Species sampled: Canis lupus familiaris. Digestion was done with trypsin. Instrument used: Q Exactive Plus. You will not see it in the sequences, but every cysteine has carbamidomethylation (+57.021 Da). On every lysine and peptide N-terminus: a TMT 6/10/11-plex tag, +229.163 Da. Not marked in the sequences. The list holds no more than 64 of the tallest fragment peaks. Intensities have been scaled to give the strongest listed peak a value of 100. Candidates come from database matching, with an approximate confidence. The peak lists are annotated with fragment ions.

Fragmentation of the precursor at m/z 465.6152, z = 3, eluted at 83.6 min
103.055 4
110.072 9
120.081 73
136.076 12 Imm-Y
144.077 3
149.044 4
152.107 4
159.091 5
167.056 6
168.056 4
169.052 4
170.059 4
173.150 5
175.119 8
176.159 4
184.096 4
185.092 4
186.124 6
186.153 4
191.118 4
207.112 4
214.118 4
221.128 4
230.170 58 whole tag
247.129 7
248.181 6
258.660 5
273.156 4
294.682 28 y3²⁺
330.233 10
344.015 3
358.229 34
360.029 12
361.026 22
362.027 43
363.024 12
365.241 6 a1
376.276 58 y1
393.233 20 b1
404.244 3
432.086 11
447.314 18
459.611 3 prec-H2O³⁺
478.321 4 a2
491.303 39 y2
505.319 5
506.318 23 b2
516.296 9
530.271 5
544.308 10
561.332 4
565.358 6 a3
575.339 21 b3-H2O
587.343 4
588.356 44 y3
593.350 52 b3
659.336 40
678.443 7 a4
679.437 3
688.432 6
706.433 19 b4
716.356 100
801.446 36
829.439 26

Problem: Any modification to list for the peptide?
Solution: No, nothing to report.

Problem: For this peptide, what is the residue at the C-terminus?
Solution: Lysine, i.e. K.

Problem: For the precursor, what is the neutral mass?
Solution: By the relation M = (m/z − 1.00728) × 3, M is 1393.824 Da.

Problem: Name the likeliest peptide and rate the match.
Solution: YLSLTPDK
Est. probability: 99%
Other possibilities: nothing close

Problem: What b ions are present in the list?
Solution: b1, b2, b3 and b4.